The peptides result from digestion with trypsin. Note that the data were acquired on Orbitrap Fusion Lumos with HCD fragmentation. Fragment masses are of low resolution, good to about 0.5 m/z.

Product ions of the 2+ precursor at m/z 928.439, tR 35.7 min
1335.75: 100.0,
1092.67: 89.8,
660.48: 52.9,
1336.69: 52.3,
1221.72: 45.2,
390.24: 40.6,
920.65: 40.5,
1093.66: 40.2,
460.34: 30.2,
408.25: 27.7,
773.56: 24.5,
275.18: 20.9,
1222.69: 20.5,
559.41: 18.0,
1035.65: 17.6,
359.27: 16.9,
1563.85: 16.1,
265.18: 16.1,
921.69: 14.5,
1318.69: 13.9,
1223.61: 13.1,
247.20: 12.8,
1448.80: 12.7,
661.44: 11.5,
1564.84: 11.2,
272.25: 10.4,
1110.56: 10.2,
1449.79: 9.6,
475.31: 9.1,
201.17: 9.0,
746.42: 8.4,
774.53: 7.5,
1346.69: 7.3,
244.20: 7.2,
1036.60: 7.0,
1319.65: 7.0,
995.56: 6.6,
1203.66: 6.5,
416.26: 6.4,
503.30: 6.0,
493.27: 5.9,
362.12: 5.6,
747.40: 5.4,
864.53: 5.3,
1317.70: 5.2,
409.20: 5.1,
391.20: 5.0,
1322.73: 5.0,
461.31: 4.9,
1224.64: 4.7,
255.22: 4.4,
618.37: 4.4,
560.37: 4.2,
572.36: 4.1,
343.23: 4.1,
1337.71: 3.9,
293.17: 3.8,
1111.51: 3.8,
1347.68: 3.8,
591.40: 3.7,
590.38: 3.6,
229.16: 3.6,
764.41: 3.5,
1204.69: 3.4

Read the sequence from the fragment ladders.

The precursor m/z of 928.439 at charge 2+ translates to a neutral mass of 1854.863 Da.

Beginning at water plus a proton (19.018), read the y ions from the C-terminus:
y2 272.25: +253.23 = possibly P + R
y3 359.27: +87.02 = S
y4 460.34: +101.07 = T
y5 559.41: +99.07 = V
y6 660.48: +101.07 = T
y7 773.56: +113.08 = L/I
y8 920.65: +147.09 = F
y9 1035.65: +115.00 = D
y10 1092.67: +57.02 = G
y11 1221.72: +129.05 = E
y12 1335.75: +114.03 = N
y13 1448.80: +113.05 = L/I
y14 1563.85: +115.05 = D
Final y -> MH+: 292.02 = possibly E + Y

We read the b series from the N-terminus, starting from a proton (1.007):
b2 293.17: +292.16 = possibly E + Y
b3 408.25: +115.08 = D
b 764.41: +356.16 = an unassigned stretch

Result: (292.16 Da)DLNEGDFLTVTS(253.23 Da), incomplete where a mass is shown. Mass does not tell L from I, so L stands for either.

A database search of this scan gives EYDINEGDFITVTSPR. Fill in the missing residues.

- EY: calculated 292.106, observed 292.16
- PR: calculated 253.154, observed 253.23
Its calculated mass is 1854.864 Da, and the precursor gives 1854.863.

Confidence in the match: very strong, 99%
Assignments:
255.22 → y2-NH3+
265.18 → a2+
272.25 → y2+
275.18 → b2-H2O+
293.17 → b2+
359.27 → y3+
390.24 → b3-H2O+
408.25 → b3+
409.20 → b3+ M+1
460.34 → y4+
461.31 → y4+ M+1
493.27 → a4+
503.30 → b4-H2O+
559.41 → y5+
560.37 → y5+ M+1
618.37 → b5-NH3+
660.48 → y6+
661.44 → y6+ M+1
746.42 → b6-H2O+
764.41 → b6+
773.56 → y7+
774.53 → y7+ M+1
920.65 → y8+
921.69 → y8+ M+1
1035.65 → y9+
1036.60 → y9+ M+1
1092.67 → y10+
1093.66 → y10+ M+1
1203.66 → y11-H2O+
1221.72 → y11+
1222.69 → y11+ M+1
1317.70 → y12-H2O+
1318.69 → y12-NH3+
1319.65 → y12-NH3+ M+1
1335.75 → y12+
1336.69 → y12+ M+1
1448.80 → y13+
1449.79 → y13+ M+1
1563.85 → y14+
1564.84 → y14+ M+1